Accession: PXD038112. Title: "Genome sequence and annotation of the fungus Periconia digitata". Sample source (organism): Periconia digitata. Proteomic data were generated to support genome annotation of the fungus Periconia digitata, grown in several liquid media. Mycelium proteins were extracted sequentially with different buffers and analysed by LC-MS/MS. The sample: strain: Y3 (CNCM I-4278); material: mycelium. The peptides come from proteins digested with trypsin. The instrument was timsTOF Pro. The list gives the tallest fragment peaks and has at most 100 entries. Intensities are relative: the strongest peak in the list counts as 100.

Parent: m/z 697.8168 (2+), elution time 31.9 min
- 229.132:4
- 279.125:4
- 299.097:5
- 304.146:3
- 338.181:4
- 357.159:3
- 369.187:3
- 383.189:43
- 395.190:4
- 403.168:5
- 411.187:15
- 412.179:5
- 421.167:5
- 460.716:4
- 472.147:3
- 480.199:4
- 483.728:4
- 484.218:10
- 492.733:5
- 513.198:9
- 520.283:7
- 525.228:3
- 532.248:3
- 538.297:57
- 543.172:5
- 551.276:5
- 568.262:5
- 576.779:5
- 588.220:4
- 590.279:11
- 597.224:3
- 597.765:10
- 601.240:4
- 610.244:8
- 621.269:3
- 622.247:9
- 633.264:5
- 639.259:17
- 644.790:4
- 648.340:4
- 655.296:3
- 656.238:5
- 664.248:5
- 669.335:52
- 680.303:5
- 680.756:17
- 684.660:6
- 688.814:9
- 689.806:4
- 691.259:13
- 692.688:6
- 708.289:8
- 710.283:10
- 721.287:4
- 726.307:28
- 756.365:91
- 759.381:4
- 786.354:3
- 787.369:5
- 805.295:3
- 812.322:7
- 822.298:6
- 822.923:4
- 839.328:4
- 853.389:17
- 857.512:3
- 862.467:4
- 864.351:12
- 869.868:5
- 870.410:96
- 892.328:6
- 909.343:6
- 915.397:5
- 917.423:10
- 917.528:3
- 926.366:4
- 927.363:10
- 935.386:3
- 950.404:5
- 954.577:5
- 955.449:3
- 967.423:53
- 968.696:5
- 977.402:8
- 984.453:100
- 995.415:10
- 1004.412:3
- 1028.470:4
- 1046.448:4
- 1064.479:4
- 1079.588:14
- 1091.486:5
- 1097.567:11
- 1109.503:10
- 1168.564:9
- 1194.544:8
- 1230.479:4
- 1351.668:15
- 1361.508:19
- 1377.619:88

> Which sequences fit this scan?
(-17.03)-QDALNNSMSLYR (prob. 99%)

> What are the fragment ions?
y(2) at 338.181, a(4) at 383.189, b(4) at 411.187, y(8)-H2O++ at 483.728, y(8)-NH3++ at 484.218, y(8)++ at 492.733, y(4)-H2O at 520.283, b(5) at 525.228, y(4) at 538.297, b(6)-H2O at 621.269, b(6)-NH3 at 622.247, y(5) at 669.335, precursor-H2O++ at 688.814, b(7)-H2O at 708.289, b(7) at 726.307, y(6) at 756.365, b(8)-H2O at 839.328, y(7)-NH3 at 853.389, y(7) at 870.410, b(9)-H2O at 926.366, y(8)-NH3 at 967.423, y(8) at 984.453, y(10) at 1168.564

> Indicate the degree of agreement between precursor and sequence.
Theoretical m/z = 697.8221, thus error = -7.6 ppm.